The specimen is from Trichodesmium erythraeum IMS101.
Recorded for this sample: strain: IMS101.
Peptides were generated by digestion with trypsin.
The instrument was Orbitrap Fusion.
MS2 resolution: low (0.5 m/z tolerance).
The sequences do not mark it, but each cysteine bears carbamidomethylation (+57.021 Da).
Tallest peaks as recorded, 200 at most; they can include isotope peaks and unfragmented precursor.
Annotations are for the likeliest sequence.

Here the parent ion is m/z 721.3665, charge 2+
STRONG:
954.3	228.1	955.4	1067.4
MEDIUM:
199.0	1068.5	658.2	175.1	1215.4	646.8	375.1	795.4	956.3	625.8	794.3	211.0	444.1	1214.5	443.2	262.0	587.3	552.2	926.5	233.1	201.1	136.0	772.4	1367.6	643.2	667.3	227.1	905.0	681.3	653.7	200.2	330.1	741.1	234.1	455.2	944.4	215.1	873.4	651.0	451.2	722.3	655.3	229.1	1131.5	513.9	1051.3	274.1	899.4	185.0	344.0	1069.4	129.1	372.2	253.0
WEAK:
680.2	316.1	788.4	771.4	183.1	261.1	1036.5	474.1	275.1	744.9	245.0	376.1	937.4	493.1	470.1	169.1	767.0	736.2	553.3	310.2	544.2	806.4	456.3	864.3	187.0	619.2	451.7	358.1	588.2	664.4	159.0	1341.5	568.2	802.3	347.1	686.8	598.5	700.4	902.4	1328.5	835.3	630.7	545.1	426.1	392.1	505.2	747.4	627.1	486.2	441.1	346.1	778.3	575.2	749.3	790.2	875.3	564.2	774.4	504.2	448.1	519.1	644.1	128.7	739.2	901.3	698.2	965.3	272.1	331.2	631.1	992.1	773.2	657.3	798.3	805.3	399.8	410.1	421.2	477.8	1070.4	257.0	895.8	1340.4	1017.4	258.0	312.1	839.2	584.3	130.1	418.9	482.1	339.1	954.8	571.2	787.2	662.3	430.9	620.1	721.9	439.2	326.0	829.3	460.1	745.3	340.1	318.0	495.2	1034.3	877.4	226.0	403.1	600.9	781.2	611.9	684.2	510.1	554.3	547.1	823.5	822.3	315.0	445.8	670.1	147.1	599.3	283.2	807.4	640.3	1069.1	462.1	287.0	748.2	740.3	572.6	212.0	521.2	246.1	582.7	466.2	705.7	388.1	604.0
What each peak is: 954.3 (y7), 228.1 (b2), 1067.4 (y8), 1068.5 (y8 13C), 175.1 (y1), 375.1 (b3), 794.3 (y6), 211.0 (b2-NH3), 1214.5 (y9), 552.2 (y4), 136.0 (Imm-Y), 451.2 (y3), 680.2 (y5), 937.4 (y7-NH3), 358.1 (b3-NH3), 347.1 (a3), 1328.5 (y10), 662.3 (y5-H2O), 745.3 (b6-NH3)
Peptide matches:
1. LNFICNQTYIR - 0.99
Mods: only the fixed ones
Elemental formula: C64H100N18O18S
Mass error: +0.1 ppm
Backbone bonds with an ion: 9 of 10
Protein's organism: Trichodesmium erythraeum
Residues whose order the peaks leave open: Y9-I10